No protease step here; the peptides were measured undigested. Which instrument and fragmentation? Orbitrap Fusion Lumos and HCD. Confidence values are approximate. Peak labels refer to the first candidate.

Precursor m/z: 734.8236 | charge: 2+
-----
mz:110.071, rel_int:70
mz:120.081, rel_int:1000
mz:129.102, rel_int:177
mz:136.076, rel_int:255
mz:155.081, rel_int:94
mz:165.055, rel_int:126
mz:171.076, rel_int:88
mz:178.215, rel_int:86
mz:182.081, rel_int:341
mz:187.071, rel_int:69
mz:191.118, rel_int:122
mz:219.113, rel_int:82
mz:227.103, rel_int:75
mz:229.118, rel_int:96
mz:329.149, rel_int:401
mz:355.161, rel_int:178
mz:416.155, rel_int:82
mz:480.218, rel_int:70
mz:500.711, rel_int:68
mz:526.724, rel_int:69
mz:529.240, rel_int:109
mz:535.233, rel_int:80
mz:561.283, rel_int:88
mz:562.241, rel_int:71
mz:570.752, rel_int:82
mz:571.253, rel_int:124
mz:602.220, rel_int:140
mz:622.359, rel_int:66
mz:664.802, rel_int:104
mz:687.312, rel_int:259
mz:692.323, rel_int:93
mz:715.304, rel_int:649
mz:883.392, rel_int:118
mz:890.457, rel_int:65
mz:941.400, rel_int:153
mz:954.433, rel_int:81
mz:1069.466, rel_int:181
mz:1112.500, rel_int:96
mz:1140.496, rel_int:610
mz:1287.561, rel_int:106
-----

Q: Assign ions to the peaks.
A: 182.081 is y1 +Y, 329.149 is y2 +F, 187.071 is b2 +GE, 602.220 is b5 +YDH, 715.304 is b6 +L, 941.400 is b8 +PE, 1069.466 is b9 +Q, 535.233 is b9^2, 1140.496 is b10 +A, 570.752 is b10^2, 1287.561 is b11 +F, 526.724 is b9-NH3^2, 562.241 is b10-NH3^2, 687.312 is a6, 1112.500 is a10, 191.118 is int(AF-CO), 219.113 is int(AF), 227.103 is int(PE), 355.161 is int(PEQ), 416.155 is int(YDH), 529.240 is int(YDHL), 110.071 is immonium H, 120.081 is immonium F, 136.076 is immonium Y

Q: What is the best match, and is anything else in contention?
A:
#1 GEYDHLPEQAFY (very strong)